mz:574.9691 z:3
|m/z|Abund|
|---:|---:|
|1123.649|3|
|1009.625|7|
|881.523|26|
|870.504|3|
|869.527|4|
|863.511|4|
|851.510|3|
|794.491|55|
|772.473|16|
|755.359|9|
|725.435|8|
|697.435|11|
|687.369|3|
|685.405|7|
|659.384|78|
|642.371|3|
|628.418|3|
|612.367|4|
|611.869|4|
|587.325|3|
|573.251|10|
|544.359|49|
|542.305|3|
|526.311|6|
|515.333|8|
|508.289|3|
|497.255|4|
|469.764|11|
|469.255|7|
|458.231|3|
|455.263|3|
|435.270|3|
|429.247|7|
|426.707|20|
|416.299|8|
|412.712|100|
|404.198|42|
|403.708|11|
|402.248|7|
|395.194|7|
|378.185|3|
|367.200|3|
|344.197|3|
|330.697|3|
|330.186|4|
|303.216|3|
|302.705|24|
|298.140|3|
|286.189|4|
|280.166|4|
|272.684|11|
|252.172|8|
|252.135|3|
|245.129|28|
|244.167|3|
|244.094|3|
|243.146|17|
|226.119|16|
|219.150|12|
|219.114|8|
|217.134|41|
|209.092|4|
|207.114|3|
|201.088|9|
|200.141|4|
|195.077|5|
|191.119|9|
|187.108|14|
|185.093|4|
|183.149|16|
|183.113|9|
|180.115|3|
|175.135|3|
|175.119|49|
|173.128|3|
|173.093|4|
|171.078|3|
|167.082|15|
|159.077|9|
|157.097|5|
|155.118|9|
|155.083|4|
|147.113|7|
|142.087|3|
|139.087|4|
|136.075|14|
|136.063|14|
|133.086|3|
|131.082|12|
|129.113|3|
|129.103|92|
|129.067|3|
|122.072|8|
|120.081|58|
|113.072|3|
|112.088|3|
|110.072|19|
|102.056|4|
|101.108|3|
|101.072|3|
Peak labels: y1 +R 175.119, y3 +NL 402.248, y4 +L 515.333, y5 +L 628.418, b2 +AS 159.077, y6-H3PO4 697.435, y7-H3PO4 794.491, y8-H3PO4 881.523, y9-H3PO4 1009.625, y11-H3PO4^2 611.869, y12-H3PO4^2 685.405, a2 131.082, internal PFV 344.197, internal VNKS 429.247, imm. K 101.108, imm. R-NH3 112.088, imm. F 120.081, imm. R 129.113, y11-H3PO4^2 13C 612.367
Peptide: ASPFVNKSPS[Phospho]LLNLR [strong]
Modified residues: phosphorylation on S10
Elemental formula: C74H124N21O24P
Error: -0.6 ppm
Matched intensity: 23%
Cleavages seen: 5 of 14
Precursor neutral mass: 1721.885 Da
Order not shown by the fragments: A1-S2, P3-S10, N13-L14

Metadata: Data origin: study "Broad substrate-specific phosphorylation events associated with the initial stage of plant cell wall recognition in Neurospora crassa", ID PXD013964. The sample comes from Neurospora crassa. The sample: strain: FGSC 2489; genotype: wild type; medium: Vogel's salts, pre-grown on 2% sucrose; treatment: D-xylose; dose: 2 mM; time: 2 minute; extract: IMAC phosphopeptide enrichment. Acquisition was done on Q Exactive.